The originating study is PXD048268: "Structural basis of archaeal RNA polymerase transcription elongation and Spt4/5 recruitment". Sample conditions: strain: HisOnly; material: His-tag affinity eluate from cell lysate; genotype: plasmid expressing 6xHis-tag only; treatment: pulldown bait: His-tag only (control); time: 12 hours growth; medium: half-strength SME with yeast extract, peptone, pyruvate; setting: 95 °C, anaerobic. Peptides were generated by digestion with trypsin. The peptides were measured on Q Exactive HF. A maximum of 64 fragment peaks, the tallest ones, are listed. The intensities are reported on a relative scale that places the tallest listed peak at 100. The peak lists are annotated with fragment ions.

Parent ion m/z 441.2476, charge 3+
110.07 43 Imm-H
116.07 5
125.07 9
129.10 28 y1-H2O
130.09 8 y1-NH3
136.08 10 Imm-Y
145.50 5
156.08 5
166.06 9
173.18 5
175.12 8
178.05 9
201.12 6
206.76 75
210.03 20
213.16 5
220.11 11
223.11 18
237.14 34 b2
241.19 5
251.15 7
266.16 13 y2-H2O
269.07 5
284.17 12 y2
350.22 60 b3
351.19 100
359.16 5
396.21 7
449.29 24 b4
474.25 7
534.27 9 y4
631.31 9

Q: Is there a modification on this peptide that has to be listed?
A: The answer is no.

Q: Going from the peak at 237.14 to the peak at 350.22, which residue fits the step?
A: The two peaks differ by 113.08; this matches leucine or isoleucine (L/I), residue mass 113.08.

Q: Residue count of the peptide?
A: 11 residues.

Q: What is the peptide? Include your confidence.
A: VHIVIEPSYHK
Probability: 99%

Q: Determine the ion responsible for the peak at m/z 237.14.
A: The m/z 237.14 peak is b2, meaning the first 2 residues (VH), charge 1+.

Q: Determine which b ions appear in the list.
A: b2, b3 and b4.

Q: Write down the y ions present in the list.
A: y2 and y4.